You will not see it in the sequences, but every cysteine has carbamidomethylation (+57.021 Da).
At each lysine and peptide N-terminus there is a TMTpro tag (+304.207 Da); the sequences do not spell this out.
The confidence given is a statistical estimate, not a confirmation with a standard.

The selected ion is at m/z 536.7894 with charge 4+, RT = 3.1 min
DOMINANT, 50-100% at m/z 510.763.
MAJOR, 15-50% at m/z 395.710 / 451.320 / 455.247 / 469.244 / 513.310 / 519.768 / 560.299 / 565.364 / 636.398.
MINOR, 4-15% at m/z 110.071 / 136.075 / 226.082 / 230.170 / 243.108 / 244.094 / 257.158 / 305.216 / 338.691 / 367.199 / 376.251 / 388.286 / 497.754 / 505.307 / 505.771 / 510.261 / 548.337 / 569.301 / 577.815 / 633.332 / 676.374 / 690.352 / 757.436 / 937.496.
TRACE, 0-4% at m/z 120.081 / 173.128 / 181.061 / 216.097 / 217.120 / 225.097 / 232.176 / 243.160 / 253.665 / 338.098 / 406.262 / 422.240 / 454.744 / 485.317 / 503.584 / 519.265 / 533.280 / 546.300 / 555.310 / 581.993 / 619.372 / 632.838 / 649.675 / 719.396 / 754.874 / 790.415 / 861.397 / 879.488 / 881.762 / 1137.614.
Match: AHYGGFTVQNEANK, 99%
Modified residues: only the fixed ones
Mass error: -1.0 ppm
Matched intensity: 74%
Bond coverage: 13 of 13
Order not fixed by the main ion series: none
Fragment assignments: {"110.07": "H immonium", "120.08": "F immonium", "136.08": "Y immonium", "216.10": "NE-28 internal", "226.08": "NE-18 internal", "243.11": "QN internal", "244.09": "NE internal", "257.16": "b2^2", "305.22": "intact tag", "338.69": "b3^2", "367.20": "b4^2", "376.25": "b1", "395.71": "b5^2", "451.32": "y1", "469.24": "b6^2", "485.32": "a2", "510.76": "b7-18^2", "513.31": "b2", "519.77": "b7^2", "548.34": "y2-17", "560.30": "b8-18^2", "565.36": "y2", "569.30": "b8^2", "619.37": "y3-17", "633.33": "b9^2", "636.40": "y3", "676.37": "b3", "690.35": "b10^2", "754.87": "b11^2", "790.42": "b5", "879.49": "y5"}

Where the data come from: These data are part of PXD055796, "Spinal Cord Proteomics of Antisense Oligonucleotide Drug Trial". The specimen is from Homo sapiens. Recorded for this sample: run type: fraction series; material: spinal cord tissue; extract: high-pH reversed-phase peptide fraction; fraction: 87. Digest: trypsin. The instrument was Orbitrap Astral, and the fragmentation method was HCD.